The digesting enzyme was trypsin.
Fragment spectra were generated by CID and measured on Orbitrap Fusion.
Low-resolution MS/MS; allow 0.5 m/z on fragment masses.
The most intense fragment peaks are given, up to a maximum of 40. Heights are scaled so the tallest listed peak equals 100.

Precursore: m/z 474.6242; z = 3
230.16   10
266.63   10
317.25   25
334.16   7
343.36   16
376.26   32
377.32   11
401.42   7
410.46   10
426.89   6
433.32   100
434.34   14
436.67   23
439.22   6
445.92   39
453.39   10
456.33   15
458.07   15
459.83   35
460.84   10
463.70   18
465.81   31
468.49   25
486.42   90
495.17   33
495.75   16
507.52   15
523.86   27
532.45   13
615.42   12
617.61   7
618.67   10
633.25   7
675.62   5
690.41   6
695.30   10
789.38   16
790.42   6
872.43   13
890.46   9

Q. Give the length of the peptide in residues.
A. 9 residues in total.

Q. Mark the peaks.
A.
* 266.63 = y3^2+
* 317.25 = y4^2+
* 343.36 = b1
* 376.26 = y1
* 377.32 = y1 iso1
* 433.32 = y2
* 434.34 = y2 iso1
* 445.92 = b6^2+
* 486.42 = b7-H2O^2+
* 495.17 = b7^2+
* 523.86 = b8^2+
* 532.45 = y3
* 633.25 = y4
* 690.41 = b4
* 789.38 = b5
* 790.42 = b5 iso1
* 872.43 = b6-H2O
* 890.46 = b6

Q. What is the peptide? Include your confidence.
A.
* [TMT6plex]-LTDMVTVGK[TMT6plex], probability 99%

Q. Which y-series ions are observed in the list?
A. y1, y2, y3 and y4.

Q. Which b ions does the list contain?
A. b1, b4, b5, b6, b7 and b8.

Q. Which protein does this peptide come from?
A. D-alanyl-D-alanine carboxypeptidase DacC (dacC, P08506), residues 87 to 95.

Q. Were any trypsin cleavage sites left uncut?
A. No site was missed.